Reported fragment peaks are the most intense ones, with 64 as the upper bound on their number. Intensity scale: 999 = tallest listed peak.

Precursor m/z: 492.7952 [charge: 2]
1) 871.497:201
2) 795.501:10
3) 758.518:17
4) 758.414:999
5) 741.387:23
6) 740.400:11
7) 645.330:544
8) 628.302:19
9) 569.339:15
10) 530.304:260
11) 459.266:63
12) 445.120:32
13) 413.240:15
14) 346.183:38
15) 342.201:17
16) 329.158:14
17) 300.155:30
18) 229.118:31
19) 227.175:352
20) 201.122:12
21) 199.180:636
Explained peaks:
m/z 199.180: a2+
m/z 201.122: internal LD-CO
m/z 227.175: b2+
m/z 229.118: internal LD
m/z 300.155: internal LDA
m/z 329.158: y3-NH3+
m/z 342.201: internal LLD
m/z 346.183: y3+
m/z 413.240: internal LLDA
m/z 459.266: y4+
m/z 530.304: y5+
m/z 628.302: y6-NH3+
m/z 645.330: y6+
m/z 740.400: y7-H2O+
m/z 741.387: y7-NH3+
m/z 758.414: y7+
m/z 795.501: b7+
m/z 871.497: y8+
Interpretation: LLLDALRNG
P(correct): 0.99
Mods: none | Molecular formula: C43H77N13O13 | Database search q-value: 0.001 | Source protein: dITP/XTP pyrophosphatase (rdgB, Q8XCU5) | Species: Escherichia coli | Measured neutral mass: 983.576 Da | Order not fixed by the main ion series: N8-G9

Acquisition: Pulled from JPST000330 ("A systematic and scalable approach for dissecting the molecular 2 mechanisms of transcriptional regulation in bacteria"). Material from Escherichia coli was analysed. The protease here was trypsin. Acquisition details: instrument LTQ Orbitrap Elite, fragmentation HCD.